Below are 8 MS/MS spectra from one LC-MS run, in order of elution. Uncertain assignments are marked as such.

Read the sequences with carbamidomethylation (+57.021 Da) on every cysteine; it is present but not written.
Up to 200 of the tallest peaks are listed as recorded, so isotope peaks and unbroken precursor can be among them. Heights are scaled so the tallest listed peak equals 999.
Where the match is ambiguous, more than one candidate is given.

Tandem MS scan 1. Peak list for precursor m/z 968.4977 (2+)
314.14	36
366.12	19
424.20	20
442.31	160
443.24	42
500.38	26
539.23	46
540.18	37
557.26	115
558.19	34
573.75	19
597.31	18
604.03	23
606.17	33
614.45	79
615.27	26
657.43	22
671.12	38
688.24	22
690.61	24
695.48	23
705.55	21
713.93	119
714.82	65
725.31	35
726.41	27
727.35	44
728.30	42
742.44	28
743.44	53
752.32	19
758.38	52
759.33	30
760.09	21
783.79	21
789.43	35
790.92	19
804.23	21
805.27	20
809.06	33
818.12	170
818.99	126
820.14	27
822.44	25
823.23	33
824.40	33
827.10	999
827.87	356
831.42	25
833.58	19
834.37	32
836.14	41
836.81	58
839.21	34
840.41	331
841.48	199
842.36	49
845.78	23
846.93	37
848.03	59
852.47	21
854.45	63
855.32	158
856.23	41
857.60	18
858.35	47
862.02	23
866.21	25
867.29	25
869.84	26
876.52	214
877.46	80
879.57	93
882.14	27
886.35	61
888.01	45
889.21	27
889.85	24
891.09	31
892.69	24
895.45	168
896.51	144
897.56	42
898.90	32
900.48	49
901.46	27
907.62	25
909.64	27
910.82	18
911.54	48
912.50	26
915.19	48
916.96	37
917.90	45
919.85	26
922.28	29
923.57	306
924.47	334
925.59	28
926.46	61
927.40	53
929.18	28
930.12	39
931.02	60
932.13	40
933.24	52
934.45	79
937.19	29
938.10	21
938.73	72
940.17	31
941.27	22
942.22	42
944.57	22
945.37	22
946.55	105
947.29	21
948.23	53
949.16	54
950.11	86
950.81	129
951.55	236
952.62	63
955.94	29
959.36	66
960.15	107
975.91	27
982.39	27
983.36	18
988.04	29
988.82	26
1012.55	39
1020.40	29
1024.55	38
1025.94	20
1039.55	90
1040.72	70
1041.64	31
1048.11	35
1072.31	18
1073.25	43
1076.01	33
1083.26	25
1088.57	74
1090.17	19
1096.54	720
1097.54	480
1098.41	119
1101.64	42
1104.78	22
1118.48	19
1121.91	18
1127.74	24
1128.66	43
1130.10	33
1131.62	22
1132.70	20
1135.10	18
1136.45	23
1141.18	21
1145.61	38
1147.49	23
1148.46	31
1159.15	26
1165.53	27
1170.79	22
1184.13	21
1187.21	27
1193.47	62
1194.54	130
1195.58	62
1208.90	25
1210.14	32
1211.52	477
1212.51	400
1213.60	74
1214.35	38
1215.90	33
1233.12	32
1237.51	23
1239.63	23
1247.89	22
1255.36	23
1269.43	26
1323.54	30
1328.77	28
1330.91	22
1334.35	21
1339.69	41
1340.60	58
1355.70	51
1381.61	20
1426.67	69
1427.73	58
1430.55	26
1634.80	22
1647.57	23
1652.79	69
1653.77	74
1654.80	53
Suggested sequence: AIVPESKN(deam)GGSPALNNNPR
Confidence in the match: almost certain, 99%
Intensity explained: 40%; Species: Mus musculus; Order taken from the database: A1-I2, P4-E5, G10-S11, P12-A13, L14-N15, N16-R19
Labelled peaks:
500.38,y4
727.35,y6
895.45,y8
1039.55,y10
1096.54,y11
1211.52,y12
1339.69,y13
1426.67,y14
713.93,y14++
1652.79,y16
827.10,y16++
876.52,y17++
725.31,b7
840.41,b8
1194.54,y12-NH3
1634.80,y16-H2O
818.12,y16-H2O++
822.44,b8-H2O
879.57,b9-H2O
841.48,b8 iso1
1040.72,y10 iso1
1097.54,y11 iso1
1195.58,y12-NH3 iso1
1212.51,y12 iso1
1427.73,y14 iso1
1653.77,y16 iso1

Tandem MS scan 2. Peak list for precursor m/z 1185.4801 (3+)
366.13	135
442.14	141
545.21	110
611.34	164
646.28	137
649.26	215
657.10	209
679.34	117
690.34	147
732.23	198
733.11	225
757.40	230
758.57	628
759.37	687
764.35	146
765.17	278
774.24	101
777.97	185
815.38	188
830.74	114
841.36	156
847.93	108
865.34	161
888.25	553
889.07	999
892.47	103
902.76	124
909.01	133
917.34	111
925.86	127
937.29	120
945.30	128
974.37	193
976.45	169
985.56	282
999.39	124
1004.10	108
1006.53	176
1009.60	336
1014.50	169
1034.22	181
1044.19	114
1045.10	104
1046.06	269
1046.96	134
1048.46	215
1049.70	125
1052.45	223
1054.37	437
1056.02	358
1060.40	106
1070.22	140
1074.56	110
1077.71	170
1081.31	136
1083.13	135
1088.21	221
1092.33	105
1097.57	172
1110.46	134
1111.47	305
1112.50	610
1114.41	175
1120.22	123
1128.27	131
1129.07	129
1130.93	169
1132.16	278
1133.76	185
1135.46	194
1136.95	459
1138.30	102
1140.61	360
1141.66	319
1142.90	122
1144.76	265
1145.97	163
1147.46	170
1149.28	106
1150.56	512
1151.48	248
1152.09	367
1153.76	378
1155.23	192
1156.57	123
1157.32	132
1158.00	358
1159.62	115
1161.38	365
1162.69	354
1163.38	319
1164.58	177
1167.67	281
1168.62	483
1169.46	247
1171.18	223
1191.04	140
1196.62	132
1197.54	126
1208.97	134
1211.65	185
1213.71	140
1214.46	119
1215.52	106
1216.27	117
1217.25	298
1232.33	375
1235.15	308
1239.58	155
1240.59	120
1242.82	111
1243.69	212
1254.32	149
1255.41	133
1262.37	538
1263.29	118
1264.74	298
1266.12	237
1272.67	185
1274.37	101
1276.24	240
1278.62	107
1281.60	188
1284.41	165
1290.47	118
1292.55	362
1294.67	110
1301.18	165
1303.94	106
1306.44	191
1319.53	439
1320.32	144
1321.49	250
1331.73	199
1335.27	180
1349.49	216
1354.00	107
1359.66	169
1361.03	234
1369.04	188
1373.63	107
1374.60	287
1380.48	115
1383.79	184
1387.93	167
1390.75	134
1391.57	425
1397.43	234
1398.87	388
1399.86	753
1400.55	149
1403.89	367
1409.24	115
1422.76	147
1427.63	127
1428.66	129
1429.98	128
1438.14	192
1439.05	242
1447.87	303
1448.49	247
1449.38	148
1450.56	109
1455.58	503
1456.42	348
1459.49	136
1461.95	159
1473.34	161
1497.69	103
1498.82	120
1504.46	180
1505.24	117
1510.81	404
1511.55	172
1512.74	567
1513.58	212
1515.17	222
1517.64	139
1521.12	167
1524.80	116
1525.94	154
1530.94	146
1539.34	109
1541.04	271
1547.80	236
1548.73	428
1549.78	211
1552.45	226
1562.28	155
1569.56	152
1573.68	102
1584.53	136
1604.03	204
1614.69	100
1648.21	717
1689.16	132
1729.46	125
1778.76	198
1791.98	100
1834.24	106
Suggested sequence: CVAEALLCN(deam)GQDDCGDGSDERGCHVNECLSR
Confidence in the match: more likely than not, 70%
Competing matches: CVAEALLCNGQ(deam)DDCGDGSDERGCHVNECLSR (less likely, 20%)
Same sequence; the site is what is uncertain.
Species: Mus musculus
Labelled peaks under the best match:
1014.50,y8
888.25,y15++
974.37,y17++
1054.37,y18++
1262.37,y22++
1319.53,y23++
1399.86,y24++
1512.74,y26++
1648.21,y29++
757.40,b7
917.34,b8
1162.69,b21++
1191.04,b22++
1510.81,b27++

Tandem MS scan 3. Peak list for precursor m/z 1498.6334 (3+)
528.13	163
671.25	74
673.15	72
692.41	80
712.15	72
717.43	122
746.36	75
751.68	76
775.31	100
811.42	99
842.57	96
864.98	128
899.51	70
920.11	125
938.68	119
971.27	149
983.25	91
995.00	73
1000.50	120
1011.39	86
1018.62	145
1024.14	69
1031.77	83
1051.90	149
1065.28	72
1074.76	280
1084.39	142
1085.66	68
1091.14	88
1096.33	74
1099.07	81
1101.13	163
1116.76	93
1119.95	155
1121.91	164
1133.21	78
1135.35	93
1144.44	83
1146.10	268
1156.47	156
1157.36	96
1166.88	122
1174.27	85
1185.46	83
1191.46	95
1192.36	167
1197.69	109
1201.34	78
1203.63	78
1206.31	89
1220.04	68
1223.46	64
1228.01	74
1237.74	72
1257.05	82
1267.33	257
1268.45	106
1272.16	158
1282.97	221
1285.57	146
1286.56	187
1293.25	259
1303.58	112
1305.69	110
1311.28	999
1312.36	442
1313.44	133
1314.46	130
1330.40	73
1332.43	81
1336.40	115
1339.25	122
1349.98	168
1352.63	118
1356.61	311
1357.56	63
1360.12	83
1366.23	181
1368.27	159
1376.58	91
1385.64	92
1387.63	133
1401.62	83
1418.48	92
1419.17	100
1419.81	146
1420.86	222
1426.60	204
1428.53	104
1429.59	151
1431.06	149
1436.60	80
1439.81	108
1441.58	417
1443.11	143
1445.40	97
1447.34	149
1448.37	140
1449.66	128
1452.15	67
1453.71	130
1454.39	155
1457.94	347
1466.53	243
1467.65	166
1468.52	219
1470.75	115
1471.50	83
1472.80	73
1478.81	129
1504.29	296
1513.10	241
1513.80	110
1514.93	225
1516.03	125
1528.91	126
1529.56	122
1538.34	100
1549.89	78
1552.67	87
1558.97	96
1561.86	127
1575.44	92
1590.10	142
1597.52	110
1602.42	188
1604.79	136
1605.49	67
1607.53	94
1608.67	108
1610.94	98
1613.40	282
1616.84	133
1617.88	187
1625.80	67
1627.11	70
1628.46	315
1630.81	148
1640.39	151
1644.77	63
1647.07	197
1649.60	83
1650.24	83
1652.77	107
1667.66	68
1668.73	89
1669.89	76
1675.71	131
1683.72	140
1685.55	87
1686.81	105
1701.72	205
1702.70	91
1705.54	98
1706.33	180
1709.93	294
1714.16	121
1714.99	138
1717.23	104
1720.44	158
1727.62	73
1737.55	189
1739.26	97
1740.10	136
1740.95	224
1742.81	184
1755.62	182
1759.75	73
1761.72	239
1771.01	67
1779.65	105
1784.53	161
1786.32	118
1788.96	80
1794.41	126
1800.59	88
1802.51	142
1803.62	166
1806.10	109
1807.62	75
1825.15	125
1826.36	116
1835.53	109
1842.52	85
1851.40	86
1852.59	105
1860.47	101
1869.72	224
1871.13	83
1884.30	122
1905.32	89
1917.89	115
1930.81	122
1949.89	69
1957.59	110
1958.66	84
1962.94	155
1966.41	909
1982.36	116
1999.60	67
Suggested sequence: ALSMCPPSPLGCELVKEPGCGCCMTCALAEGQ(deam)SCGVYTER
Confidence in the match: less likely, 30%
Labelled peaks:
1286.56,y11
1470.75,y13
1701.72,y15
1441.58,y25++
1917.89,y34++
1966.41,y35++
1311.28,y35+++
1513.80,b14
1740.95,b16
1201.34,b22++
1604.79,b29++
1949.89,b18-NH3
1702.70,y15 iso1

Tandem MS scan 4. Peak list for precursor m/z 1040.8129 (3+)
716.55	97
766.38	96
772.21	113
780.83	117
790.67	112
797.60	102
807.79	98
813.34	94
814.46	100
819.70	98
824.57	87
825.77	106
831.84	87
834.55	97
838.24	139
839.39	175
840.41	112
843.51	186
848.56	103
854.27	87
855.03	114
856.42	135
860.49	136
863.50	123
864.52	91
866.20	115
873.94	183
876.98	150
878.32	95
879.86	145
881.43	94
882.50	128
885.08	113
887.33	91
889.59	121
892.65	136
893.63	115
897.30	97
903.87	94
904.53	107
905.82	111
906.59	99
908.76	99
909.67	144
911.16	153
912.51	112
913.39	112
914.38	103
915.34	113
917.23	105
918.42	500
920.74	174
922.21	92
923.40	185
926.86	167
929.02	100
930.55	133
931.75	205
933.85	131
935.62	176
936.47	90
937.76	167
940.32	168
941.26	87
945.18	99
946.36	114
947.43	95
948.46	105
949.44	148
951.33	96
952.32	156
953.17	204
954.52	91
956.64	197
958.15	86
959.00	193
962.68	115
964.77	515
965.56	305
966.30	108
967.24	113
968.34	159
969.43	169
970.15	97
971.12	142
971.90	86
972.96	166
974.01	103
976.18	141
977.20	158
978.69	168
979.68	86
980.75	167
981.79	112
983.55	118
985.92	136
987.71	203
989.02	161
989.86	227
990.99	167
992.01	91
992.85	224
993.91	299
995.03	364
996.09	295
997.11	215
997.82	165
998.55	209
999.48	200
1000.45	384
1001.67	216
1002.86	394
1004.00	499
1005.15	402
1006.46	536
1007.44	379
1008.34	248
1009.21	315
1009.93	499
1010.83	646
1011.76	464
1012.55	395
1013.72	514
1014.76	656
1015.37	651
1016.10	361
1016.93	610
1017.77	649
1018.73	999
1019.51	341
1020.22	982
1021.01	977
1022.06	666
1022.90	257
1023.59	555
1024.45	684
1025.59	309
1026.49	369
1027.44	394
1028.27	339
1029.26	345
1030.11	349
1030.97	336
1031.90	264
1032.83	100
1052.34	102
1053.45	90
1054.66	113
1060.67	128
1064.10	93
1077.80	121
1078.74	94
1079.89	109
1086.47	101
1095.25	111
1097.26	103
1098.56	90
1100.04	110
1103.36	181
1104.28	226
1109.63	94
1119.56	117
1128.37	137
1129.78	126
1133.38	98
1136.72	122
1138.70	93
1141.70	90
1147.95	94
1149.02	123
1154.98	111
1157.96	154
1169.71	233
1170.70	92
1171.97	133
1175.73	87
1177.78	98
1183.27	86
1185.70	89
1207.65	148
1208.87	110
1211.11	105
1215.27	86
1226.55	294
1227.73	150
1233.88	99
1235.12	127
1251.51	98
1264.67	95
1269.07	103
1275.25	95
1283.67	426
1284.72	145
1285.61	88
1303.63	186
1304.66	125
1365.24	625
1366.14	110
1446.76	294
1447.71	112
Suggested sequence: not identified

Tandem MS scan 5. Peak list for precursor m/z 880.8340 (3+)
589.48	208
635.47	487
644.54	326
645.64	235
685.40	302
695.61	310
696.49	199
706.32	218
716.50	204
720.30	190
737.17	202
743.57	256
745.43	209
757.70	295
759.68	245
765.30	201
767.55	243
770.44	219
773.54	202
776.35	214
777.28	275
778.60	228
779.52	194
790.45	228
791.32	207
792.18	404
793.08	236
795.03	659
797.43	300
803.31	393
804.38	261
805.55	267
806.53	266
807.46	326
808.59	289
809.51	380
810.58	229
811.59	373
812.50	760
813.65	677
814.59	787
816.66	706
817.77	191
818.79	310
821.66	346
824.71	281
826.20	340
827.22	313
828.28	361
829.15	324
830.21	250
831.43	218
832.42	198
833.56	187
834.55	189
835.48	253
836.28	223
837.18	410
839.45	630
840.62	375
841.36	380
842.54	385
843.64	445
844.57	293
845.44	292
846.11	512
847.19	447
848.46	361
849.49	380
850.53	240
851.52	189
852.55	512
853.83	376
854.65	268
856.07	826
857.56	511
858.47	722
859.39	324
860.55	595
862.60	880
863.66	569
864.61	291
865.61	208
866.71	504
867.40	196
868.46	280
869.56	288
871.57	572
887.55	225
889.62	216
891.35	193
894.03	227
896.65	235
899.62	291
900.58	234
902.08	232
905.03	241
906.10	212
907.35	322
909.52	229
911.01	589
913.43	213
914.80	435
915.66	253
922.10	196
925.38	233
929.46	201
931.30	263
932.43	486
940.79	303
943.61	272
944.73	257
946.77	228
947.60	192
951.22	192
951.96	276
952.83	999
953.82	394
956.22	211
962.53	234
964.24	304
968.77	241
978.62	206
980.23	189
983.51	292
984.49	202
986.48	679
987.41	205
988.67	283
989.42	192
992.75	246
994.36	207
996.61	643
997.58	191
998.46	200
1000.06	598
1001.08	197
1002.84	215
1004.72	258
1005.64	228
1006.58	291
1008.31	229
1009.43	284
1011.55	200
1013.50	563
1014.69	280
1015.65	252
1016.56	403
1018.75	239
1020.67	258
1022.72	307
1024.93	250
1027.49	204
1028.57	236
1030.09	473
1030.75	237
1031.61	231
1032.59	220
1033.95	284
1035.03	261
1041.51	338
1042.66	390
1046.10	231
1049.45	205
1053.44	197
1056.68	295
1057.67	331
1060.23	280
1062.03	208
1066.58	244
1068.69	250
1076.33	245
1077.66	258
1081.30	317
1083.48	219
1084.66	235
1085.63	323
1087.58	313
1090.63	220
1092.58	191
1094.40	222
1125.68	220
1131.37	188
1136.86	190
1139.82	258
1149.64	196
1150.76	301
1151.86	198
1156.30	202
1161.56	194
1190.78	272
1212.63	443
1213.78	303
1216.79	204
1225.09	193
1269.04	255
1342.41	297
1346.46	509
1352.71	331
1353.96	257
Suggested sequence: LKSIDNGIFVQLVQANSPASLVGLR picked at isotope +1
Confidence in the match: less likely, 30%
Competing matches: LKSIDNGIFVQLVQAN(deam)SPASLVGLR (less likely, 5%); LKSIDNGIFVQ(deam)LVQANSPASLVGLR (less likely, 5%); LKSIDNGIFVQLVQ(deam)ANSPASLVGLR (less likely, 5%)
Labelled peaks under the best match:
644.54,y6
812.50,y8
899.62,y9
1013.50,y10
1084.66,y11
1212.63,y12
1156.30,y22++
841.36,b8
1087.58,b10
778.60,b14++
914.80,b17++
1014.69,y10 iso1
1213.78,y12 iso1

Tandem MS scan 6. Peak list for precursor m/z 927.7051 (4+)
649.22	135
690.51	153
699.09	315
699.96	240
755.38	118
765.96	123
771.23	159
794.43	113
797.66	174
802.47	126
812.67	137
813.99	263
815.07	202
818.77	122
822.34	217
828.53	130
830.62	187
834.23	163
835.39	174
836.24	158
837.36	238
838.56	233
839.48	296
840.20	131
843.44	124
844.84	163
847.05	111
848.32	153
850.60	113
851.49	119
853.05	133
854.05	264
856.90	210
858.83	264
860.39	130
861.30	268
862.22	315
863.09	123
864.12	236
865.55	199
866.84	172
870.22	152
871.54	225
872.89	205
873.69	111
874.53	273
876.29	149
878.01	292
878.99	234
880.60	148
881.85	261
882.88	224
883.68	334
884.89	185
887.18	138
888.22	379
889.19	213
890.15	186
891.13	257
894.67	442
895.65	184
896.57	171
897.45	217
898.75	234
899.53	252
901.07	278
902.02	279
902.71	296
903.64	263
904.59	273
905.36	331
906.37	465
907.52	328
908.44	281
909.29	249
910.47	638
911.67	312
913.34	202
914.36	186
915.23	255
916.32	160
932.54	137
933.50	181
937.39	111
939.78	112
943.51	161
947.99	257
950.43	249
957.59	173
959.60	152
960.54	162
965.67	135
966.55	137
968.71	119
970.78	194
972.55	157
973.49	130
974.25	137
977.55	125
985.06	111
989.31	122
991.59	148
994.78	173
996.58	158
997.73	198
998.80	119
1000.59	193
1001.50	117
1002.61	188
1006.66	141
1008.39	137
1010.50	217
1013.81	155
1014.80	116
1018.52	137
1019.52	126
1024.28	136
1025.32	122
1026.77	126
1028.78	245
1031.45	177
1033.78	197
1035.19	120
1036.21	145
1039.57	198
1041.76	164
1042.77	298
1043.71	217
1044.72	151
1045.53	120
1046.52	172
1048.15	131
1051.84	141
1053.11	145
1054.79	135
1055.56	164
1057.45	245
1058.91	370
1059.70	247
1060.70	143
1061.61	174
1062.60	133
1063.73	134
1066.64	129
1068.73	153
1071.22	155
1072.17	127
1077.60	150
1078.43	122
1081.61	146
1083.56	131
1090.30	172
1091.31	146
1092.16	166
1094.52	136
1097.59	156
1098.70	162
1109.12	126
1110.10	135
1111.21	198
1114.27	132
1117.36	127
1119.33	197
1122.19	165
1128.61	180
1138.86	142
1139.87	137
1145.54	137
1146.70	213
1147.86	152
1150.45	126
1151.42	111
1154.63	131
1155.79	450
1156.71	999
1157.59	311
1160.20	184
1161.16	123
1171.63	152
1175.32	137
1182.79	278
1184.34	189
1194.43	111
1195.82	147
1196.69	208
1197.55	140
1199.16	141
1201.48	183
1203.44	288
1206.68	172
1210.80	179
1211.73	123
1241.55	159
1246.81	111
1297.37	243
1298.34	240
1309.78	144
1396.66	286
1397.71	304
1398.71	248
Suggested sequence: not identified

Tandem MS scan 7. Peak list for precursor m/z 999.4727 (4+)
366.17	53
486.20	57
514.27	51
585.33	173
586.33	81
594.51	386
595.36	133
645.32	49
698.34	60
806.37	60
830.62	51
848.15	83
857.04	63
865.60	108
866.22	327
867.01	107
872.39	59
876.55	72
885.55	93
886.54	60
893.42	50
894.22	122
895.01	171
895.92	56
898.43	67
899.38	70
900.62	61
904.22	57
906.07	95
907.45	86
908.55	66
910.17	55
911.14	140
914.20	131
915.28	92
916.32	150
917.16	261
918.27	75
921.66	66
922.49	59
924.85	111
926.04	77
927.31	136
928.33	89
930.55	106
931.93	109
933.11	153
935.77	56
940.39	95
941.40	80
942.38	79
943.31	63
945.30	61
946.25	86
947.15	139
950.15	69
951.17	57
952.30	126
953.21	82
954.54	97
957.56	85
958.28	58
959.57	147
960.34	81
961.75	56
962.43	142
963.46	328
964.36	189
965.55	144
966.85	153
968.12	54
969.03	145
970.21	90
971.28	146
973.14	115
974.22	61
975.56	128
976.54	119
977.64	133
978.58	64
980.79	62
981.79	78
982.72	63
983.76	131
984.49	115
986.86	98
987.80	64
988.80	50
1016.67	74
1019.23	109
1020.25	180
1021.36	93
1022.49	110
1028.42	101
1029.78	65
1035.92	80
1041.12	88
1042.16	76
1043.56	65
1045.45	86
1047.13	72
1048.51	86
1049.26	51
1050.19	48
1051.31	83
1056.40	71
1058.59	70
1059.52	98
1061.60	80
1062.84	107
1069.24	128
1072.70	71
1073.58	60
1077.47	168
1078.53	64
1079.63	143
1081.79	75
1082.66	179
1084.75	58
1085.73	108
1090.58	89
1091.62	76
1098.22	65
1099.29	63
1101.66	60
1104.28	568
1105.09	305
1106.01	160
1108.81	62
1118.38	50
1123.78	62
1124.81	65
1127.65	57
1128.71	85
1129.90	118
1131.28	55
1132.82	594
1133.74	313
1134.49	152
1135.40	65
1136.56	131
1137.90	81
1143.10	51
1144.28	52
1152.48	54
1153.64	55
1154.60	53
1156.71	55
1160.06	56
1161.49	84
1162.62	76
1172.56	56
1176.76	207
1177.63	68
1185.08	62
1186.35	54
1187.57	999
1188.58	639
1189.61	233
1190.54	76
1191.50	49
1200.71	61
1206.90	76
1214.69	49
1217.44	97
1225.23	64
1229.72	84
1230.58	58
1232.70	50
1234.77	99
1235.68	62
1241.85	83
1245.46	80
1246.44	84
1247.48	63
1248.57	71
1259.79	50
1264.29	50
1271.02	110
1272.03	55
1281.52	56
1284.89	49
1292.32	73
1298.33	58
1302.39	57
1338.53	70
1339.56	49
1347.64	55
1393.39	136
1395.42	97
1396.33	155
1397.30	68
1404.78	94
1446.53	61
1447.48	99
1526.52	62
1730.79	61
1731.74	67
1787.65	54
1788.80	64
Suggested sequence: unknown

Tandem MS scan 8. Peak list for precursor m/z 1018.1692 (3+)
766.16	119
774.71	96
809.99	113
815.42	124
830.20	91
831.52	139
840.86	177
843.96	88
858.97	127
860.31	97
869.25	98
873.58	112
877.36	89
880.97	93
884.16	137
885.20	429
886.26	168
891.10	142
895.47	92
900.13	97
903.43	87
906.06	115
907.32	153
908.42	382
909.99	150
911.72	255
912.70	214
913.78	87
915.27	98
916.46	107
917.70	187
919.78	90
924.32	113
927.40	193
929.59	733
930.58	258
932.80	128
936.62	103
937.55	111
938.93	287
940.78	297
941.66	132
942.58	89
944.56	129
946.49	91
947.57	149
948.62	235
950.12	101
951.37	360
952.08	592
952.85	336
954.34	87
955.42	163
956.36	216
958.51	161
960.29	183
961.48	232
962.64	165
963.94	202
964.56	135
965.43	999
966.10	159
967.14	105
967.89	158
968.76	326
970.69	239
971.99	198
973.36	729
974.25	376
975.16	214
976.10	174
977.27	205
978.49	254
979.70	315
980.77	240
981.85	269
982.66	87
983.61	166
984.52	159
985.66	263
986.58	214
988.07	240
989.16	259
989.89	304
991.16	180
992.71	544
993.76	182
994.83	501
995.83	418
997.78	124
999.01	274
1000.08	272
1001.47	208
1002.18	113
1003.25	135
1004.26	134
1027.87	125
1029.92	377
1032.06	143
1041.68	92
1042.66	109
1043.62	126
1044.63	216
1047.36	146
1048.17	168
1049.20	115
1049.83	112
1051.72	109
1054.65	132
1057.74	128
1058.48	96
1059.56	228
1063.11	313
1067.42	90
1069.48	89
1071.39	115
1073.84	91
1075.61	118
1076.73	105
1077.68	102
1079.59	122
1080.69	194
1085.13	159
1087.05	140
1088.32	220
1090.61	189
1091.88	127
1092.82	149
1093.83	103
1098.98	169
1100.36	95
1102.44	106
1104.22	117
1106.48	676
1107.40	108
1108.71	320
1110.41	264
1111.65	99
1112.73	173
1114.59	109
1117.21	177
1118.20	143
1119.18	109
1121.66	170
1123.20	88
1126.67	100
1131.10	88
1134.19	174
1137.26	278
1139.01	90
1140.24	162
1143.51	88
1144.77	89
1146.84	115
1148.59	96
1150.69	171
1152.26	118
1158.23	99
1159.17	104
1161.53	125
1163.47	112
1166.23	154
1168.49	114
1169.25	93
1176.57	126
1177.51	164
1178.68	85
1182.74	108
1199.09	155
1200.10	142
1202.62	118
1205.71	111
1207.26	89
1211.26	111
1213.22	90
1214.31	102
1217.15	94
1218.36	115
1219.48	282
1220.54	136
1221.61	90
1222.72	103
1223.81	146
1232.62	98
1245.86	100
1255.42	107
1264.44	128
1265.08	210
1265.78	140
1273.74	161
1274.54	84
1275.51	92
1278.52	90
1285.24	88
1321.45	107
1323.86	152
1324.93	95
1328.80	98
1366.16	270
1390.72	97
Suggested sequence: not identified

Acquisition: Sample source (organism): Mus musculus. The peptides come from proteins digested with trypsin. Note that the instrument was Orbitrap Fusion ETD. Fragment masses are of low resolution, good to about 0.5 m/z.